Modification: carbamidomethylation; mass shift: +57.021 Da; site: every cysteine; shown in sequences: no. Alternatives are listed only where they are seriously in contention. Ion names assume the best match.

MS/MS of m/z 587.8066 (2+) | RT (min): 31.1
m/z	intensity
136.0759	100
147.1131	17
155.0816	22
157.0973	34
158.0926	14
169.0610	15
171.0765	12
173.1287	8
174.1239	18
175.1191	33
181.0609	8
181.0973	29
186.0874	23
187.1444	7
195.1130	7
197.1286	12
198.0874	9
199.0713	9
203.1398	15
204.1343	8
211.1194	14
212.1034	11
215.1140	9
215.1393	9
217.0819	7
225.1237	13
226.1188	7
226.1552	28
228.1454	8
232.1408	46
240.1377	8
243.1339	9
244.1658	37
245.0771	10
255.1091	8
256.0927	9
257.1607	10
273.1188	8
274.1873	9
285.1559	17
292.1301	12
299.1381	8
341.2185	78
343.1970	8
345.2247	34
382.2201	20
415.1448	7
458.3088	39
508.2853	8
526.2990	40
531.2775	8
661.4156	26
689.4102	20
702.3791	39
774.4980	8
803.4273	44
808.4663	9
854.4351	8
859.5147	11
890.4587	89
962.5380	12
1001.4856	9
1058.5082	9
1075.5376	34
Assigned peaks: 175.12 is y1 +R, 232.14 is y2 +G, 345.22 is y3 +L, 458.31 is y4 +L, 702.38 is y6 +DE, 803.43 is y7 +T, 890.46 is y8 +S, 1075.54 is y10 +GQ, 157.10 is b2 +VG, 285.16 is b3 +Q, 158.09 is y1-NH3, 215.11 is y2-NH3, 1001.49 is y9-NH3, 1058.51 is y10-NH3, 257.16 is a3, 255.11 is GQS-H2O internal, 273.12 is GQS internal
Possible identities:
* VGQSTDELLGR, confident, 99%
Elemental formula: C48H83N15O19 | Theoretical neutral mass: 1173.5990 Da | Precursor error: -0.3 ppm | Share of listed intensity explained: 38% | Bonds covered: 9 of 10 | Source protein: Apolipoprotein E (APOE, F6VBP9) | Neutral mass: 1173.599 Da | Specificity: one end was not made by the enzyme | Residues whose order the peaks leave open: D6-E7

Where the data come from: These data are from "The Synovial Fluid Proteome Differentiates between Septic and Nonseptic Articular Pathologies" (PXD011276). Sample from Equus caballus. Recorded for this sample: material: synovial fluid; health: healthy; collection: post mortem, abattoir; extract: ProteoMiner low-abundance protein enrichment, on-bead tryptic digest. Digestion: trypsin. Instrument for these spectra: Q Exactive.